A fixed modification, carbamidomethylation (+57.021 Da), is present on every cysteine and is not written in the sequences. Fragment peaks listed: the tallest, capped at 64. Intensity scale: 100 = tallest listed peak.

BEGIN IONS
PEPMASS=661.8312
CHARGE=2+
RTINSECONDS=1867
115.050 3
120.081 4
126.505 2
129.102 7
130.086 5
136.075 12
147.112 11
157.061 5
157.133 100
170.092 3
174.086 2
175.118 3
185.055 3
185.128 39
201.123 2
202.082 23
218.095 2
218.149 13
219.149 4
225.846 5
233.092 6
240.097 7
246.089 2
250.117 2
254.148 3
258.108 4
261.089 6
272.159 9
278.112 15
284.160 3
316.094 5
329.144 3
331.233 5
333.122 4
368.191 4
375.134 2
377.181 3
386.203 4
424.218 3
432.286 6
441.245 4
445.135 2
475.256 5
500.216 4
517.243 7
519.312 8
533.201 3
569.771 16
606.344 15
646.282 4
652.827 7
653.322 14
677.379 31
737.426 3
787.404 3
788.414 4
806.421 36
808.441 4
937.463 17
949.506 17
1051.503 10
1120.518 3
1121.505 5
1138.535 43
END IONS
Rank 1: AISNMEASSTLAK
Match confidence: 99%
Modifications: none
Molecular formula: C54H95N15O21S
Theoretical neutral mass: 1321.6548 Da
Bonds covered: 10 of 12
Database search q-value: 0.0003
From protein: AT-rich interactive domain-containing protein 2 (ARID2, Q68CP9)
Protein positions: 1801-1813
Species: Homo sapiens
Observed mass: 1321.648 Da
Termini: one end was not made by the enzyme
Order not shown by the fragments: A1-I2, S9-T10
Peak annotations:
  157.133 a2
  1138.535 y11
  185.128 b2
  806.421 y8
  677.379 y7
  202.082 int. SN
  937.463 y9
  569.771 y11^2+
  606.344 y6
  653.322 precursor-NH3^2+
  218.149 y2
  147.112 y1
  1051.503 y10
  272.159 b3
  519.312 y5
  129.102 y1-H2O
  517.243 b5
  652.827 precursor-H2O^2+
  261.089 int. ME
  233.092 int. ME-CO
  1121.505 y11-NH3
  331.233 y3
  130.086 y1-NH3
  646.282 b6
  333.122 int. SNM
  386.203 b4
  788.414 y8-H2O
  368.191 b4-H2O
  500.216 b5-NH3
  1120.518 y11-H2O
  254.148 b3-H2O
  201.123 y2-NH3
  218.095 int. NM-CO
  375.134 int. NME
  246.089 int. NM
  174.086 int. SN-CO

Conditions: Sample organism: Homo sapiens. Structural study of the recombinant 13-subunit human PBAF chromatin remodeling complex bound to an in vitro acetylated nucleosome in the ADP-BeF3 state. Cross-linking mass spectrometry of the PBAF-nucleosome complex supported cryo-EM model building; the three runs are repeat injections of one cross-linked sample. The sample: strain: Expi293F; material: purified recombinant PBAF complex bound to acetylated nucleosome; treatment: DSS cross-linking with ADP-BeF3. Digested with trypsin. How were the spectra acquired? On Q Exactive, using HCD.